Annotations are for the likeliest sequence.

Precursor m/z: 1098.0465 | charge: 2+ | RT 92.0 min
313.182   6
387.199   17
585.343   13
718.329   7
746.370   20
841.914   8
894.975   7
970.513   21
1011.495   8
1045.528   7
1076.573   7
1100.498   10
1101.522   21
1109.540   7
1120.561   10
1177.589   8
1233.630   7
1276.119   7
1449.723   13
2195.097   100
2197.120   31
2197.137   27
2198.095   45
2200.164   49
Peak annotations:
387.20	y3
585.34	y5
746.37	b6
1120.56	y10
1233.63	y11
1449.72	y13
2195.10	precursor
ID: EFIDQISEITGETFVVDPR
Match probability: 90%
Runners-up: none found
Molecular formula: C98H151N23O34; Precursor error: -0.4 ppm; Intensity explained: 40%; Cleavages seen: 5 of 18; Neutral mass: 2194.078 Da

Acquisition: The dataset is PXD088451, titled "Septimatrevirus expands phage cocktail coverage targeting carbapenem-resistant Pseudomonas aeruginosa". The proteins had been digested by trypsin. Instrument of acquisition: timsTOF HT.